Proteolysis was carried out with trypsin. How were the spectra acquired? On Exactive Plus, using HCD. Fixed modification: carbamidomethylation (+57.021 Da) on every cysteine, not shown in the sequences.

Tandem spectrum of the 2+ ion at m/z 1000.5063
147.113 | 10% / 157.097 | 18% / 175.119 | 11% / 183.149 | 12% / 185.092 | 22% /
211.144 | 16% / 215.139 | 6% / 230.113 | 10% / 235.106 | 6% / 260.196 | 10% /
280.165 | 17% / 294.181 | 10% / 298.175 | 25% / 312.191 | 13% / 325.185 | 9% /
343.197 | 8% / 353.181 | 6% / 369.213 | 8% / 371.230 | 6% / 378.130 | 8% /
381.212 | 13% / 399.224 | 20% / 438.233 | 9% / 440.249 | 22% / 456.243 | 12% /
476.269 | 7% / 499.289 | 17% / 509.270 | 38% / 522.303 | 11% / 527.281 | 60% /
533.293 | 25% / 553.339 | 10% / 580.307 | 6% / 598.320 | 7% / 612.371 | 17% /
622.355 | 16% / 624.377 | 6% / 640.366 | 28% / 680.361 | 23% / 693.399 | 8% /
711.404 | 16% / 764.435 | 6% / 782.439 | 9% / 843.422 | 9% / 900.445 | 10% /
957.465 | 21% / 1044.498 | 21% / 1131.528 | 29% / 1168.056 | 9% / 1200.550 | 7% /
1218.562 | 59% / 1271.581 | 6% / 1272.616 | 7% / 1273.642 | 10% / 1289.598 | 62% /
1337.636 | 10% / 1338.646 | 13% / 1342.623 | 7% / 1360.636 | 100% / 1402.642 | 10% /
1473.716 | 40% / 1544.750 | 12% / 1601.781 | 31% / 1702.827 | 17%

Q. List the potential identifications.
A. SPLTGAIAASSSGGYFGSELK (99%)

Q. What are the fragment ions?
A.
- y14, 1360.636
- y13, 1289.598
- b6, 527.281
- y12, 1218.562
- y15, 1473.716
- b6-18, 509.270
- y17, 1601.781
- y11, 1131.528
- b7, 640.366
- y5, 533.293
- b3, 298.175
- y6, 680.361
- b2, 185.092
- int PLTGA, 440.249
- y10, 1044.498
- y9, 957.465
- b4, 399.224
- a2, 157.097
- a6, 499.289
- a7, 612.371
- y18, 1702.827
- b3-18, 280.165
- b8, 711.404
- int PL, 211.144
- b7-18, 622.355
- int PLT, 312.191
- b4-18, 381.212
- y16, 1544.750
- int PL-28, 183.149
- b5, 456.243
- int TGA, 230.113
- y8, 900.445
- y2, 260.196
- y1, 147.113
- int PLT-18, 294.181
- b9, 782.439
- b5-18, 438.233
- y7, 843.422
- int LTGA, 343.197
- int PLTG, 369.213
- y4, 476.269
- y14-18, 1342.623
- y12-18, 1200.550
- b9-18, 764.435
- int LT, 215.139
- y3-18, 371.230
- y13-18, 1271.581

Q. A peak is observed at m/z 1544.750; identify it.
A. m/z 1544.750, ion y16, the last 16 residues (AIAASSSGGYFGSELK), charge 1+.

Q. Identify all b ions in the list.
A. b2, b3, b4, b5, b6, b7, b8 and b9.